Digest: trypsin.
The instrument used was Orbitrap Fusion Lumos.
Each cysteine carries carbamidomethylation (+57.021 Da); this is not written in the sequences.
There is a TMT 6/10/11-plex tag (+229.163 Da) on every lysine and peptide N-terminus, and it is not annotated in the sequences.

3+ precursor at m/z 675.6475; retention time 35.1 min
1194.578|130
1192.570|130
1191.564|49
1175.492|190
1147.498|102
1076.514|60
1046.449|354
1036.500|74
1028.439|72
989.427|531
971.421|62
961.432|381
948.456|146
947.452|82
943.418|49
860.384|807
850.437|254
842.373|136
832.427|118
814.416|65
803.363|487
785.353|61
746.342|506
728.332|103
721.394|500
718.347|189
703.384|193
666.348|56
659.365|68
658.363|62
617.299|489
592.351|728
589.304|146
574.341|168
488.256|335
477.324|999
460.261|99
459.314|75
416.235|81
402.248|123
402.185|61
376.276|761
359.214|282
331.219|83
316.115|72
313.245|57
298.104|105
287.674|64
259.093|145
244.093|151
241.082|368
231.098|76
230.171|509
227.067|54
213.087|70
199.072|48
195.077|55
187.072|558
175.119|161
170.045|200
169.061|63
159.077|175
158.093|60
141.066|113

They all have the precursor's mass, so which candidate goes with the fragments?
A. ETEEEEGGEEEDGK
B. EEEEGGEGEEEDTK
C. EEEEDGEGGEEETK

(B)

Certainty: very high, 99%
Peak labels:
y1 376.276
y2 477.324
y3 592.351
y4 721.394
y5 850.437
y7 1036.500
b1 359.214
b2 488.256
b3 617.299
b4 746.342
b5 803.363
b6 860.384
b7 989.427
b8 1046.449
b9 1175.492
y2-H2O 459.314
y3-H2O 574.341
y3-H2O^2+ 287.674
y4-H2O 703.384
y5-H2O 832.427
b4-H2O 728.332
b5-H2O 785.353
b6-H2O 842.373
b7-H2O 971.421
b8-H2O 1028.439
a1 331.219
a2 460.261
a3 589.304
a4 718.347
a7 961.432
a9 1147.498
internal EG-CO 159.077
internal EG-H2O 169.061
internal EG 187.072
internal EE-CO 231.098
internal EE-H2O 241.082
internal EGG 244.093
internal EE 259.093
internal EEG-H2O 298.104
internal EEG 316.115
whole tag 230.171